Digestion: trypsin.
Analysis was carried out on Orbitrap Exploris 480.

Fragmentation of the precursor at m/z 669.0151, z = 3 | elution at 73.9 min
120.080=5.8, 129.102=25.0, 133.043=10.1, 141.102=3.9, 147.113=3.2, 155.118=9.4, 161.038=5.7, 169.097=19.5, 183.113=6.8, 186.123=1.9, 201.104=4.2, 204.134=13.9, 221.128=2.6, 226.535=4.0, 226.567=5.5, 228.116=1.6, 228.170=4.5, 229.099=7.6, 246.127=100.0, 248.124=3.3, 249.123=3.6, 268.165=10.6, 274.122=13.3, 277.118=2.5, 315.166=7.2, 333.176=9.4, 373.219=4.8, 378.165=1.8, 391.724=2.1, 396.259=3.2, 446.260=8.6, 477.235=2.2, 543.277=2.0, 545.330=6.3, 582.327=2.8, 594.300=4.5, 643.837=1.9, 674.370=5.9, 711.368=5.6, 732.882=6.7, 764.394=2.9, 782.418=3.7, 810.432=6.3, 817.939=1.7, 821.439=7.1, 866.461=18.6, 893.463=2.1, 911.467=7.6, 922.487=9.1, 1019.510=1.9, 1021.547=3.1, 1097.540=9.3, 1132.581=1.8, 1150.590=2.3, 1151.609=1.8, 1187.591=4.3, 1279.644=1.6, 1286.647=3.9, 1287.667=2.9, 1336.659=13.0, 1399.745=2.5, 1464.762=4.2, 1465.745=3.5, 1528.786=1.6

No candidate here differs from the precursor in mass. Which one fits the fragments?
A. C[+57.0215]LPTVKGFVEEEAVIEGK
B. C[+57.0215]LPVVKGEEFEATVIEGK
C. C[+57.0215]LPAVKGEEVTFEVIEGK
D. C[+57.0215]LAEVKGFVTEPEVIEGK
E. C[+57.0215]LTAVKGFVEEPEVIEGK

C[+57.0215]LPAVKGEEVTFEVIEGK (C). Matches (b and y ions) = 8 for A, 8 for B, 18 for C, 8 for D and 8 for E.

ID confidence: 0.99
Assignments: [(120.080, "F immonium"), (129.102, "y1-H2O"), (133.043, "a1"), (141.102, "int PA-CO"), (147.113, "y1"), (169.097, "int PA"), (186.123, "y2-H2O"), (204.134, "y2"), (221.128, "int TF-CO"), (228.170, "int VK"), (246.127, "a2"), (249.123, "int TF"), (268.165, "int PAV"), (274.122, "b2"), (277.118, "int FE"), (315.166, "y3-H2O"), (333.176, "y3"), (378.165, "int TFE"), (396.259, "int PAVK"), (446.260, "y4"), (477.235, "int EVTF"), (545.330, "y5"), (582.327, "int PAVKGE"), (674.370, "y6"), (732.882, "y13++"), (782.418, "y14++"), (817.939, "y15++"), (821.439, "y7"), (866.461, "y16++"), (922.487, "y8"), (1021.547, "y9"), (1132.581, "y10-H2O"), (1150.590, "y10"), (1279.644, "y11"), (1336.659, "y12"), (1464.762, "y13")]